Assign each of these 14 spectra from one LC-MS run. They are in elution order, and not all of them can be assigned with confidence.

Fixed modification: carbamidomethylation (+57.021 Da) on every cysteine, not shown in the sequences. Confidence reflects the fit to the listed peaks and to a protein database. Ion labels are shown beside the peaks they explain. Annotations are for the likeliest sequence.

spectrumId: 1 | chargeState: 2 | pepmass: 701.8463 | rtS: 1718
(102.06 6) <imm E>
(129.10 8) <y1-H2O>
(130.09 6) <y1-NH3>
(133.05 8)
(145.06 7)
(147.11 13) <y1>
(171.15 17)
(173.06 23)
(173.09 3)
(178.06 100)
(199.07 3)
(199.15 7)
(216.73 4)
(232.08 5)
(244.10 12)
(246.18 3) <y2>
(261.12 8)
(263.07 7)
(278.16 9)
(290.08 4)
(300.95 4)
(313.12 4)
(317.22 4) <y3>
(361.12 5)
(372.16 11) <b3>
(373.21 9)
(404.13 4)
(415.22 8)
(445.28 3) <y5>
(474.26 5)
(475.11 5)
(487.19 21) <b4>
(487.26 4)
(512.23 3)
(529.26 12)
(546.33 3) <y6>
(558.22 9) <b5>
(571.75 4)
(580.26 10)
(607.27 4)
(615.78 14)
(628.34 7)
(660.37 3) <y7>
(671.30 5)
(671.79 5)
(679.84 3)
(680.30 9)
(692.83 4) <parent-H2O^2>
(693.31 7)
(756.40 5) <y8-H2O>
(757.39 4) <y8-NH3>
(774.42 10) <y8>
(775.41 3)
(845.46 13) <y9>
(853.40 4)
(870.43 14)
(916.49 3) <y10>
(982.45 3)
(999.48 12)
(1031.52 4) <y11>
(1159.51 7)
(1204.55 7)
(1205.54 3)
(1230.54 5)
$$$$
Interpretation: (-18.01)-EIM(+15.99)DAANNTGAAVK
Assignment confidence: likely, 75%

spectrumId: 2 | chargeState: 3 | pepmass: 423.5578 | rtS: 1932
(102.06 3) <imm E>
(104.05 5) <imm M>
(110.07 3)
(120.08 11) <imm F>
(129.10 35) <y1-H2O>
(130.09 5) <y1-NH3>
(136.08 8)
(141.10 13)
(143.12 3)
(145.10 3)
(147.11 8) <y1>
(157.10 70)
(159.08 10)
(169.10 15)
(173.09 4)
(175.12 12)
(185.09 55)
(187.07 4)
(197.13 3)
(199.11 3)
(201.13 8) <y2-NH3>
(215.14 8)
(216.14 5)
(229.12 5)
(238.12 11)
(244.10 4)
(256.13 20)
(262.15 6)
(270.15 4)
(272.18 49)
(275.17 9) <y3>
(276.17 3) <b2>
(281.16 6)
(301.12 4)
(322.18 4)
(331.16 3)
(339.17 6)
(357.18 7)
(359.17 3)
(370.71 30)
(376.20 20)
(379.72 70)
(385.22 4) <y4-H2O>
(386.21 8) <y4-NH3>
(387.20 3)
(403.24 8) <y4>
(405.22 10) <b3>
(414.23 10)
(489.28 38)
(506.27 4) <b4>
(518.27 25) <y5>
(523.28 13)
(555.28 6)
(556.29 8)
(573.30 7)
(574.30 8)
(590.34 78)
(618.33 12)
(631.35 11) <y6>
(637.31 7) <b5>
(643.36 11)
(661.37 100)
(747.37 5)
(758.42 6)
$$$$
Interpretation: FKETMIDQGAK isolated at M+1
Assignment confidence: probable, 90%
Source protein: Transketolase (tkt, A0AAW8R8E8)

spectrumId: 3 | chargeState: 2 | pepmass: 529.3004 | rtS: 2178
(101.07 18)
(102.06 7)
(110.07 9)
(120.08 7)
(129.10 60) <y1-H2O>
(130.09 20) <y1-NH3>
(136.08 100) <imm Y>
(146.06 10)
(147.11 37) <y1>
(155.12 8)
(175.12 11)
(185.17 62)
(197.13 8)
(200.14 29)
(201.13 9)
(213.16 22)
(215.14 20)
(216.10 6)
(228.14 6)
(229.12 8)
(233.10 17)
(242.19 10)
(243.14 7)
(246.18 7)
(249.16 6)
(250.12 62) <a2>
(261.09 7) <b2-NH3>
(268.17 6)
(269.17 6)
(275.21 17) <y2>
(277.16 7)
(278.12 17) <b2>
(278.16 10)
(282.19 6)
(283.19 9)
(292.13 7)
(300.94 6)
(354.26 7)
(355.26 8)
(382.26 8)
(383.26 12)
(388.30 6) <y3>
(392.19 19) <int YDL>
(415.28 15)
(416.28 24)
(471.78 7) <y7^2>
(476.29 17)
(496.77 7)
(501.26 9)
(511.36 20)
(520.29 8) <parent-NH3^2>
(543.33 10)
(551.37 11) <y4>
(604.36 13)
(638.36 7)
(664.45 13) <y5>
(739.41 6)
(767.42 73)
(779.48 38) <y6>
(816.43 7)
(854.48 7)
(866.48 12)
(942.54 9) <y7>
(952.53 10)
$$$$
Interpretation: NYDLYLKK isolated at M+1
Assignment confidence: confident, 99%

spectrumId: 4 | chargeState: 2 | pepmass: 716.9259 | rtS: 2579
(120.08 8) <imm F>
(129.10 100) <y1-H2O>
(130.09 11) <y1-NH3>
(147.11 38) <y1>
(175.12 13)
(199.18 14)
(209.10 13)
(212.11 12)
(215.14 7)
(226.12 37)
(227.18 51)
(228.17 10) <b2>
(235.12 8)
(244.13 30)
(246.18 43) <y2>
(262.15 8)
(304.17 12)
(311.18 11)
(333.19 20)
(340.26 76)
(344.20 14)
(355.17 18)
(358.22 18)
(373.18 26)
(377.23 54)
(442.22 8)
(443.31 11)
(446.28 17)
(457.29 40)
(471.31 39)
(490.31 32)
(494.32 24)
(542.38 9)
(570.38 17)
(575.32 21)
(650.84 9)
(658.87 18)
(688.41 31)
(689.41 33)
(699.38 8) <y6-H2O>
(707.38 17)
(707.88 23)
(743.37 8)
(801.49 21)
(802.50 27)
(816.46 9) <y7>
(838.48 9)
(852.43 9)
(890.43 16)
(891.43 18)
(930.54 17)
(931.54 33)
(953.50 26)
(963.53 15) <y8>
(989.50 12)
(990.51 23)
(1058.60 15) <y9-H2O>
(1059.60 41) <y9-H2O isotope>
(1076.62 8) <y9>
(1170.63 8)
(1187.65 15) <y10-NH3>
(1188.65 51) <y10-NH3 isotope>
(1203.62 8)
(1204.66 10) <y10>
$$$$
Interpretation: KVQLFVENEVVK isolated at M+1
Assignment confidence: probable, 90%
Source protein: DNA polymerase III PolC-type (polC, A0AAW8RE42)

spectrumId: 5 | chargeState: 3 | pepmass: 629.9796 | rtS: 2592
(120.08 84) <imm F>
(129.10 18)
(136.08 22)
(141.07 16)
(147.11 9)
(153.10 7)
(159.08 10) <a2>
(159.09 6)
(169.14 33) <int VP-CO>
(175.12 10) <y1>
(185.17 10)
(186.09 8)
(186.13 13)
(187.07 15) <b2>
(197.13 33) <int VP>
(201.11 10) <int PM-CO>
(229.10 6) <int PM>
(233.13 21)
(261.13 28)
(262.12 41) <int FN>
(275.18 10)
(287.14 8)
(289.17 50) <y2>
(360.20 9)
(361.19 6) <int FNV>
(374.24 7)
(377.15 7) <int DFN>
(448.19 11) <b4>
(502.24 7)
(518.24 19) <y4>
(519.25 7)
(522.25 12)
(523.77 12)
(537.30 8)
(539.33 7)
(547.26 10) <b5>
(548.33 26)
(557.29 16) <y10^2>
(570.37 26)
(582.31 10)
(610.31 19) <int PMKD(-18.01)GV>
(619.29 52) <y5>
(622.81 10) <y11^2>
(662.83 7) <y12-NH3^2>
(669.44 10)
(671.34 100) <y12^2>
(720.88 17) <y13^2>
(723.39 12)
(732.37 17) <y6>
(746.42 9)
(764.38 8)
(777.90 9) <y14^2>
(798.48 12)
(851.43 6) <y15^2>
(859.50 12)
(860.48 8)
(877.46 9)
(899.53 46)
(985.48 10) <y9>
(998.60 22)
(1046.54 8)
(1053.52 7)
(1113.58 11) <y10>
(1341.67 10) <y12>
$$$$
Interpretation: ADFNVPMKD(-18.01)GVITNDNR
Assignment confidence: probable, 85%

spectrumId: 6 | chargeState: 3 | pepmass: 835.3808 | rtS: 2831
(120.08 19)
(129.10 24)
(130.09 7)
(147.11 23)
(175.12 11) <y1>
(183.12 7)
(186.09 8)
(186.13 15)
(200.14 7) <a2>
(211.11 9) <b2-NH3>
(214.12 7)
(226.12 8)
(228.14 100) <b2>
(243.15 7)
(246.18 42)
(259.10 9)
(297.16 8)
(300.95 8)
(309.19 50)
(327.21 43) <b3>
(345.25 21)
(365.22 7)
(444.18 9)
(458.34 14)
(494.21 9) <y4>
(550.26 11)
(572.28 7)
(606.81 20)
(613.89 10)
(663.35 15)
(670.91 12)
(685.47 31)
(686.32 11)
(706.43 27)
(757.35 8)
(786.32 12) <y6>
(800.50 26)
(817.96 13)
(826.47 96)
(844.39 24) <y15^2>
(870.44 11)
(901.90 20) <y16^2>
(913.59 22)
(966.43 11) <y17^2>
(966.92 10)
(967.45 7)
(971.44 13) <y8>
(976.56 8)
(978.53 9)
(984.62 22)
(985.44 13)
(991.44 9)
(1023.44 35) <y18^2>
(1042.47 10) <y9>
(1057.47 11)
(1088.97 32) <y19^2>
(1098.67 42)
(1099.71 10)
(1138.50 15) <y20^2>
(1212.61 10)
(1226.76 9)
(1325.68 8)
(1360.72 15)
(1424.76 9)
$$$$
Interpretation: INVMNEDGTMNELAGKYEGM(+15.99)DR isolated at M+1
Assignment confidence: confident, 99%
Source protein: Valine--tRNA ligase (valS, A0AAW8RCY7)

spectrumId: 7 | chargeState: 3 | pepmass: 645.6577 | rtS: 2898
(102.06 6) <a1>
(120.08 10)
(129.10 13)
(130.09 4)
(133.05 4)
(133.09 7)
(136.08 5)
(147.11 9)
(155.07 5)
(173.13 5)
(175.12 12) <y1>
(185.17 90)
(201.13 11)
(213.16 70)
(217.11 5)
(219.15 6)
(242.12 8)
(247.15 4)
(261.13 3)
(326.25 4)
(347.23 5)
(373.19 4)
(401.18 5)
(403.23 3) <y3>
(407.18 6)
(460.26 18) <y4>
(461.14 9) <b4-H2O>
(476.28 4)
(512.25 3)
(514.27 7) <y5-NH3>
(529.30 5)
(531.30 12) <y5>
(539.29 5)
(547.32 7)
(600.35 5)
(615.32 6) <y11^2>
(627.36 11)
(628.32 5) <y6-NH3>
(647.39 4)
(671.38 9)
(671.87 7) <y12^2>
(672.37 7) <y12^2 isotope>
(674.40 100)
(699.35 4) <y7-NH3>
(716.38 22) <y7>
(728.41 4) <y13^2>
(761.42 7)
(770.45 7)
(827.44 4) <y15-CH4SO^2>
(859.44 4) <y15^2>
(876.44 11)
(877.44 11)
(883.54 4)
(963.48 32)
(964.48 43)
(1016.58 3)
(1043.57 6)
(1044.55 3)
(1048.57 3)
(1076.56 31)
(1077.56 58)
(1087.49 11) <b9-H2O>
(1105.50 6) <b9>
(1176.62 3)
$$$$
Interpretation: ESDM(+15.99)ILRDEIANAGLDR isolated at M+1
Assignment confidence: confident, 99%
Source protein: GMP synthase [glutamine-hydrolyzing] (guaA, A0A5F0MV55)

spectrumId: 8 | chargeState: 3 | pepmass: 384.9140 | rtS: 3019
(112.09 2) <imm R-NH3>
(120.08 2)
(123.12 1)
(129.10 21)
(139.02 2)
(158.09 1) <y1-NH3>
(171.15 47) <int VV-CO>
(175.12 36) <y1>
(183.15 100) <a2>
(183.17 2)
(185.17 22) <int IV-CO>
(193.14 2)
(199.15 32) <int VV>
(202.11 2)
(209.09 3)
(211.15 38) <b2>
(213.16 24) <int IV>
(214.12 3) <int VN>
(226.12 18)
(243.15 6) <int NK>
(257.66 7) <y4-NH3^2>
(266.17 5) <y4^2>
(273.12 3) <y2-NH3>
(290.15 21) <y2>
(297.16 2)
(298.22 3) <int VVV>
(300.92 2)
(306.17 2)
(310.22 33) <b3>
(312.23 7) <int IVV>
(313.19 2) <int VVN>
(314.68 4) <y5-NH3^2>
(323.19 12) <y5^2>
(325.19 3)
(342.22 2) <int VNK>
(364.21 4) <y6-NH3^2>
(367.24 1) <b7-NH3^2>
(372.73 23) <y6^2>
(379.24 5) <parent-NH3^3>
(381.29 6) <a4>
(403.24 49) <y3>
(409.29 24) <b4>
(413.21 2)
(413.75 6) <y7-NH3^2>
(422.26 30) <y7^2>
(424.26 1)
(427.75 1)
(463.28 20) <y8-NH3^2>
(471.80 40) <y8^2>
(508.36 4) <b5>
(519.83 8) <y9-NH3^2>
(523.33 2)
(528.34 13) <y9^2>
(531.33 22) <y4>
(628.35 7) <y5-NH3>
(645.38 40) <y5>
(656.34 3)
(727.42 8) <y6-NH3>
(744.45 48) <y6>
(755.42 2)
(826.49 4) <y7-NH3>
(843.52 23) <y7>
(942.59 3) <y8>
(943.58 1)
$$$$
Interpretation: PIVVVNKIDR
Assignment confidence: confident, 99%

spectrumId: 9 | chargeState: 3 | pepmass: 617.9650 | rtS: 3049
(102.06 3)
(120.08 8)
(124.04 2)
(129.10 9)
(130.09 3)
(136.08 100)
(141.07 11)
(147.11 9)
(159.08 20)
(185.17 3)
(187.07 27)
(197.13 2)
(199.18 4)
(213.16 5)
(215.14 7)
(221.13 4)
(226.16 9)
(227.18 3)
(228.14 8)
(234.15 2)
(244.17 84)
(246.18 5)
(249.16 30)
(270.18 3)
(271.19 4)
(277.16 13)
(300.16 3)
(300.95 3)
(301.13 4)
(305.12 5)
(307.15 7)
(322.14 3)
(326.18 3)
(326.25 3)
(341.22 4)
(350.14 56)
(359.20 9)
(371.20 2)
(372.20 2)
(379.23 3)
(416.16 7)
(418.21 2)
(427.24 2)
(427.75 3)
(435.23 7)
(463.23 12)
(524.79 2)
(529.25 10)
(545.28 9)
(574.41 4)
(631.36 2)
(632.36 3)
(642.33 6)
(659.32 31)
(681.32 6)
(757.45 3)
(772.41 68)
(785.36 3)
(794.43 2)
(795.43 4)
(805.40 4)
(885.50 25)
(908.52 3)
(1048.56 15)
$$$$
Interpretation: unidentified

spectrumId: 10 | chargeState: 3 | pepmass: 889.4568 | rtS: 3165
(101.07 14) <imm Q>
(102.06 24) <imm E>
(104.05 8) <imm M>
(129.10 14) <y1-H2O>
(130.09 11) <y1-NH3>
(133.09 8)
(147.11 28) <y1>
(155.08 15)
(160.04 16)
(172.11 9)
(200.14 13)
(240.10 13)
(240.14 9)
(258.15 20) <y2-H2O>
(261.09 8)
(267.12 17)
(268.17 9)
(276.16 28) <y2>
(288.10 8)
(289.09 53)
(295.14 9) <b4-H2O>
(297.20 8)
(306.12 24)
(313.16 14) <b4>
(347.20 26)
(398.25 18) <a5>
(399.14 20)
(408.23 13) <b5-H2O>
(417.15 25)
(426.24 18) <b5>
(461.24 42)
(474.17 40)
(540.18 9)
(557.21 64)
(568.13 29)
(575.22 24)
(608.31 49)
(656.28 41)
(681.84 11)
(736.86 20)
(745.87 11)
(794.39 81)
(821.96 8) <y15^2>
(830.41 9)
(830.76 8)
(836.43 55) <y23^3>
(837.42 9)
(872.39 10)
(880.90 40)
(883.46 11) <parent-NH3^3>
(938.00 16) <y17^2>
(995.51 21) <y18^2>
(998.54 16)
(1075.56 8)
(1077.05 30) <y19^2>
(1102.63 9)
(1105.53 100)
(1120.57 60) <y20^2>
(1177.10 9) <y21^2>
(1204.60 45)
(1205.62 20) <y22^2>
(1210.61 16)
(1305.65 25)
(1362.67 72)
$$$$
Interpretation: TGPGLSYDTMTQIGAGDRVNILEEK isolated at M+1
Assignment confidence: probable, 90%

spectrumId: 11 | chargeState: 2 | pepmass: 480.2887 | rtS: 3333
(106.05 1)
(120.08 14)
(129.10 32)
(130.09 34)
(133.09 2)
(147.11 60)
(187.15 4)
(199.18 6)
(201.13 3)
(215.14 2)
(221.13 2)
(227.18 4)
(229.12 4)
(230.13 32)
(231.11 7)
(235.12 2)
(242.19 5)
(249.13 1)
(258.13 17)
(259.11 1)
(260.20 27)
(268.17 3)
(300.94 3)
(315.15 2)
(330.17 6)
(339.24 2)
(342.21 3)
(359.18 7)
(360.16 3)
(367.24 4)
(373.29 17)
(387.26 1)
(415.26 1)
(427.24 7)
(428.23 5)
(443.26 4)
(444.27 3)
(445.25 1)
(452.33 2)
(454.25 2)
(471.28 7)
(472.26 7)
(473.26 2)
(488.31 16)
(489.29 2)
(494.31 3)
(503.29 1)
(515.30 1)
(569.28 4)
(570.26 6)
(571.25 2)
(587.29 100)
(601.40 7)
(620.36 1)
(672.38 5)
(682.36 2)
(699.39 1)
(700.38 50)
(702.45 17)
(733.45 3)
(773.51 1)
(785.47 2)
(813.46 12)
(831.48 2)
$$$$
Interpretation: unassigned

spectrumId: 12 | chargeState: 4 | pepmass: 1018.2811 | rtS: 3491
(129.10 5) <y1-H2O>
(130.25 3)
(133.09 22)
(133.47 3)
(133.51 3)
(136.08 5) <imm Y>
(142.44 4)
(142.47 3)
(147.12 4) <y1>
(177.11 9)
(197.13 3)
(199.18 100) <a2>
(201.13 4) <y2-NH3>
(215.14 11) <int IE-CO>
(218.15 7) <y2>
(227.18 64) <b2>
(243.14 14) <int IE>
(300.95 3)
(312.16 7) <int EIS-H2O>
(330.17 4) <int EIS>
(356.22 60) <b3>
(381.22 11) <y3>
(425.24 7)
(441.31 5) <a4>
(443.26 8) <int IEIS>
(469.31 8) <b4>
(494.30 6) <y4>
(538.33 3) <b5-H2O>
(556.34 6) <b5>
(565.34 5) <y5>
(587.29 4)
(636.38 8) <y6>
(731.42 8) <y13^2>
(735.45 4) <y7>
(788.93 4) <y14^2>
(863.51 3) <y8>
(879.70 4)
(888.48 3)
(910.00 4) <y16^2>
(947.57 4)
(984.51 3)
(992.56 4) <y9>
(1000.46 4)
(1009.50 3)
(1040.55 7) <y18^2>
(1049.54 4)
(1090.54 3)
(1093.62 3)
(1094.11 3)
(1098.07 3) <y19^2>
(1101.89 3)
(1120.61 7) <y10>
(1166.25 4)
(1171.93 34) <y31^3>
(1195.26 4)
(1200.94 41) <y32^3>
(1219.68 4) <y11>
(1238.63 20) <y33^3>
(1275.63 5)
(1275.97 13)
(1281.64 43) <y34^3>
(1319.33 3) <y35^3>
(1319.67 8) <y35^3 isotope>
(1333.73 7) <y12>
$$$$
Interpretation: IIEISPNGVVDRSETTYDNFLEDKNVQEQVAALYAK isolated at M+1
Assignment confidence: likely, 80%
Alternative assignments: IIEISPN(+0.98)GVVDRSETTYDNFLEDKNVQEQVAALYAK, unlikely, 20%
The 1 Da shift has two readings: isotope or deamidation.
Source protein: ABC-F family ATPase (CKN69_04110, A0A2R7ZUQ6)

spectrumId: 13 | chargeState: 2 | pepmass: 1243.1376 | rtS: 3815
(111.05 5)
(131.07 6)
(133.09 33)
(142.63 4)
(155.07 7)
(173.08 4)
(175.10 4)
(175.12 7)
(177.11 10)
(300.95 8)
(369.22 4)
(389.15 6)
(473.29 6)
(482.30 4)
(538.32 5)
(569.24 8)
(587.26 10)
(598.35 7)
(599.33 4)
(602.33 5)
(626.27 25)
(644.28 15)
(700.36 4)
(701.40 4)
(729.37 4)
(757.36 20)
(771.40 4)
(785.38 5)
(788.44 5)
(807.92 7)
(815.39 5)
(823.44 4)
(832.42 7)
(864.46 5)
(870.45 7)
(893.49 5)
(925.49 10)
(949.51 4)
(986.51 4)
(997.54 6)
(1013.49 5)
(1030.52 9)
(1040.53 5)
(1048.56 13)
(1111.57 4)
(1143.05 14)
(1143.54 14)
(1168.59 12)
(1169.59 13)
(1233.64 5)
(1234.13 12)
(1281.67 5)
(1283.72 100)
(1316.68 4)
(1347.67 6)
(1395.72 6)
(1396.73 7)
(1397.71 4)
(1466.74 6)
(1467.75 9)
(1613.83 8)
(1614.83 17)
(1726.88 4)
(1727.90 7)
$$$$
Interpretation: not identified

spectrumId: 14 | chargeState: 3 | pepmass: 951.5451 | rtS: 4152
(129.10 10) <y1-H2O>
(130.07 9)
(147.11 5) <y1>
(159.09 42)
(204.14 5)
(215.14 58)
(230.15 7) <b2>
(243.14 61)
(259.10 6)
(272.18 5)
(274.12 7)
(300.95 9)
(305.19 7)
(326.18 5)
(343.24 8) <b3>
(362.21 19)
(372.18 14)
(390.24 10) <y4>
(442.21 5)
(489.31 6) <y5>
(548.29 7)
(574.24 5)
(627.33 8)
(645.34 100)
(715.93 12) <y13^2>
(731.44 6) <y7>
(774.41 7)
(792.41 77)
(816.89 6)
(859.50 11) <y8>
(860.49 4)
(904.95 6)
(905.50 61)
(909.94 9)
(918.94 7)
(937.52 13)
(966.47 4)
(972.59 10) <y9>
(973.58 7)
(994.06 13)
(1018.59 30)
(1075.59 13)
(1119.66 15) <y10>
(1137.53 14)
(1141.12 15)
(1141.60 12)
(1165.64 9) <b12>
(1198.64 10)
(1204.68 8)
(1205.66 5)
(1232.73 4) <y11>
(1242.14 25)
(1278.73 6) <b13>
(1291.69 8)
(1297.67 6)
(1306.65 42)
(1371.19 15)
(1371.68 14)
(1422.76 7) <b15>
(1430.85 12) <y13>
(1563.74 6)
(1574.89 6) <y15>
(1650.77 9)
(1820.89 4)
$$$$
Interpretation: TKIPANSAVD(-18.01)SVIGSPTLFLQELVTAAK
Assignment confidence: unlikely, 15%
Alternative assignments: TKIPANS(-18.01)AVDSVIGSPTLFLQELVTAAK, unlikely, 10%; TKIPANSAVDS(-18.01)VIGSPTLFLQELVTAAK, unlikely, 10%
Localization is not certain.

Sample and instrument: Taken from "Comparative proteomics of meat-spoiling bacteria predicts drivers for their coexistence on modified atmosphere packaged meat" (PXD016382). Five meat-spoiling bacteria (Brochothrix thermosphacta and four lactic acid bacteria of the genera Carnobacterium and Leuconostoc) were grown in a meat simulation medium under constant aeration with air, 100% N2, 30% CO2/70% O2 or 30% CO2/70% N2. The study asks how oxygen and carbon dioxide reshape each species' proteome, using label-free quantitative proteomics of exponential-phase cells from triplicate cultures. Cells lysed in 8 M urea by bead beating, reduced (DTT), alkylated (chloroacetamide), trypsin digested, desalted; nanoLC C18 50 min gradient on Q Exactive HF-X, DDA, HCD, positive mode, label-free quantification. Conditions of this sample: material: bacterial cells; medium: meat simulation medium; time: exponential growth phase. The protein sample was treated with trypsin for digestion. How were the spectra acquired? On Q Exactive HF-X, using HCD.